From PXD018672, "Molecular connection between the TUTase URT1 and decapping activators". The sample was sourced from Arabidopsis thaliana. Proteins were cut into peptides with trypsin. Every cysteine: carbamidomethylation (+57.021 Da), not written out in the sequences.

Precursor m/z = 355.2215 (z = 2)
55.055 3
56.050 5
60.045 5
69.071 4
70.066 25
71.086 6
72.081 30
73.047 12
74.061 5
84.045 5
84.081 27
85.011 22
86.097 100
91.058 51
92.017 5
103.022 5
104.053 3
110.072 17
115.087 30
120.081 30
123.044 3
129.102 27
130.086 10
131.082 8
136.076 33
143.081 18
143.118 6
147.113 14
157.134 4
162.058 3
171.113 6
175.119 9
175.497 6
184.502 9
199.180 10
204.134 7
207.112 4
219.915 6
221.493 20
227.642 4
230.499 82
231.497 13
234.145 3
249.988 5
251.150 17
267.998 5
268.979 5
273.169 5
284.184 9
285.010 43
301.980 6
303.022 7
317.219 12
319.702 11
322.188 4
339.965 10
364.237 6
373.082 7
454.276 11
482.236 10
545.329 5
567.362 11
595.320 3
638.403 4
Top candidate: AAPVPVR - 70%
Neutral mass: 708.428 Da
Ion assignments: {"P immonium": 70.066, "V immonium": 72.081, "a2": 115.087, "b2": 143.081, "y1": 175.119, "y5++": 284.184, "y6++": 319.702, "y5": 567.362, "y6": 638.403}